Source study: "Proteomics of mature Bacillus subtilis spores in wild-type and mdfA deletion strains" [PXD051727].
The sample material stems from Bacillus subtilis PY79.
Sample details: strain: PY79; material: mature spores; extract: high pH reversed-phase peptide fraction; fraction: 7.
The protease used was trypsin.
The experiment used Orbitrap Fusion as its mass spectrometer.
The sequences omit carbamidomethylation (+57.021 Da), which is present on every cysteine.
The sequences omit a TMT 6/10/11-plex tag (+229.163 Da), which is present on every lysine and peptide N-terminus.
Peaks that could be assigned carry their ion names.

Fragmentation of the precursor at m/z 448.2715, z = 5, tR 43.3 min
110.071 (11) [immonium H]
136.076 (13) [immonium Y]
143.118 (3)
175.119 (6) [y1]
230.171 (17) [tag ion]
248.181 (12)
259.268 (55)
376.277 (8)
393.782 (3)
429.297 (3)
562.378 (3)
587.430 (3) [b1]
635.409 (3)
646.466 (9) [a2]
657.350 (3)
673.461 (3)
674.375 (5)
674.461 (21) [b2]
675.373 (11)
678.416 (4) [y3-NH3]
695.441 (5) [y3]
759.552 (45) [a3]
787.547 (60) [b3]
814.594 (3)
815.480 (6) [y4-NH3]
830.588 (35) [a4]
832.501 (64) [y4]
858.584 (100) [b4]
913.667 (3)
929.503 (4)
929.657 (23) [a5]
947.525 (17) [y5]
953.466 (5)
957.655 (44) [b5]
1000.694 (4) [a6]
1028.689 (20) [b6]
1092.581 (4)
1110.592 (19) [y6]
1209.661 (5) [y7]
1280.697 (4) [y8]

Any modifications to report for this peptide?
Yes, the peptide is modified: deamidation on N9.

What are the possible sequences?
KSLAVAVYN(deam)HYKR 0.99

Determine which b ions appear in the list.
b1, b2, b3, b4, b5 and b6.